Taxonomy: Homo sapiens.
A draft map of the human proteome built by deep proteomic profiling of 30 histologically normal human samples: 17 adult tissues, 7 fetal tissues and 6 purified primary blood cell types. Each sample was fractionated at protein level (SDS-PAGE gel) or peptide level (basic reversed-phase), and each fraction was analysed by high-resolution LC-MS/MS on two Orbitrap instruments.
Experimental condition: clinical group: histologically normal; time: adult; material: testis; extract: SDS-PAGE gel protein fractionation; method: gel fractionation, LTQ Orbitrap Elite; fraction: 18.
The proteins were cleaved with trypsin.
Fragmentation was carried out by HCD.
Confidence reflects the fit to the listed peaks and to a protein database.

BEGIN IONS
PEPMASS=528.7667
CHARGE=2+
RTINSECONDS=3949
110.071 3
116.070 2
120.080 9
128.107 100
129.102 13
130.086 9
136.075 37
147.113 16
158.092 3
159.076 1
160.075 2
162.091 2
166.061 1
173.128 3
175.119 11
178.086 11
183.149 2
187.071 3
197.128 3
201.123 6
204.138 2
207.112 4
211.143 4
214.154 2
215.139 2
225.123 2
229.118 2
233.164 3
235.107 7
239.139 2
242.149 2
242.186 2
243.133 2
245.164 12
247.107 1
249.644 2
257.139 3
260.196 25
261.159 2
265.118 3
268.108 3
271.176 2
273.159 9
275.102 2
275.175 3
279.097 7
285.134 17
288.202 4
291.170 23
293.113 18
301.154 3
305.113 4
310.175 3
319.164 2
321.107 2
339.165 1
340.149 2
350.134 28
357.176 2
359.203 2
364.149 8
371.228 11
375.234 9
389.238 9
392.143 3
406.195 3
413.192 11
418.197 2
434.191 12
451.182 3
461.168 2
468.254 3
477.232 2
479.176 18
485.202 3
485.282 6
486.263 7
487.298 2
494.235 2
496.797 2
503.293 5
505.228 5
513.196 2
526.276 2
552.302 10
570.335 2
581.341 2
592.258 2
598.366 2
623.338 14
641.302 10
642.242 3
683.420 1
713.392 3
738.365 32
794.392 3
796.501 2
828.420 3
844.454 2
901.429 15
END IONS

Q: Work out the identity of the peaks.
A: y1+ +K (147.113), y2+ +L (260.196), y3+ +E (389.238), y4+ +Y (552.302), y5+ +A (623.338), y6+ +D (738.365), y7+ +Y (901.429), b2+ +[Acetyl]-LY (319.164), b3+ +D (434.191), b4+ +A (505.228), y1-H2O+ (129.102), y1-NH3+ (130.086), y2-H2O+ (242.186), y3-H2O+ (371.228), b2-H2O+ (301.154), a1+ (128.107), a2+ (291.170), a3+ (406.195), a4+ (477.232), internal-DA-CO (159.076), internal-DA (187.071), internal-AY-CO (207.112), internal-EL-CO (215.139), internal-EL-H2O (225.123), internal-AY (235.107), internal-EL (243.133), internal-YE-CO (265.118), internal-YE-H2O (275.102), internal-YD (279.097), internal-YE (293.113), internal-YDA (350.134), internal-AYE (364.149), internal-DAYE (479.176), internal-YDAY (513.196), imm(Y) (136.075)

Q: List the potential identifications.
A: [Acetyl]-LYDAYELK (99%)

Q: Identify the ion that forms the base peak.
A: m/z 128.107 = a1+; the first residue (L), charge 1+, minus CO.

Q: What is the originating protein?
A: Annexin A5 (ANXA5, P08758), residues 90 to 97.

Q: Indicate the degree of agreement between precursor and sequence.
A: The mass error is +1.2 ppm, as the calculated m/z is 528.7660.